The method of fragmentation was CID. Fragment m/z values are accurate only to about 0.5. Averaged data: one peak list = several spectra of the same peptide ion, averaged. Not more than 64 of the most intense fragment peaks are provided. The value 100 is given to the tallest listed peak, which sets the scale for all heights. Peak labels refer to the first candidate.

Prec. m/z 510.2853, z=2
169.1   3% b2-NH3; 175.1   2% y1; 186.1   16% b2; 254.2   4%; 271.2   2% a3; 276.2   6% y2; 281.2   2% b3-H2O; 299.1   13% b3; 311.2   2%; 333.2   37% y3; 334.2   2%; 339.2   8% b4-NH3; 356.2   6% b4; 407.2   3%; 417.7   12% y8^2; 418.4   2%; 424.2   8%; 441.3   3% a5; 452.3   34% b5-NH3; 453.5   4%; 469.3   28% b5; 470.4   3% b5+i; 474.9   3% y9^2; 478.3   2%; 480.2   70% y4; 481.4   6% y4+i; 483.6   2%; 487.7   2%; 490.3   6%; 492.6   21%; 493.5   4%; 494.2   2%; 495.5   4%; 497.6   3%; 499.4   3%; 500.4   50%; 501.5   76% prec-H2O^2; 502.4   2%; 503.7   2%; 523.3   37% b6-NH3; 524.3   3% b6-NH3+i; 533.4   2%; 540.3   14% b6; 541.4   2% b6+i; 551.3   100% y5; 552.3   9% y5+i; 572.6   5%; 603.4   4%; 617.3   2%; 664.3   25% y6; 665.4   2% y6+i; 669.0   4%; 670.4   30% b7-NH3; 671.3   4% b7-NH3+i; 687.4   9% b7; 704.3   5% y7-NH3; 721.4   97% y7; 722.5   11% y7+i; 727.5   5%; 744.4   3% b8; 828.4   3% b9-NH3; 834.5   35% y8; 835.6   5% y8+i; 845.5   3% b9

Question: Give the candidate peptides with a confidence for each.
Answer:
1. ANLGLAFGTR (confident, 99%)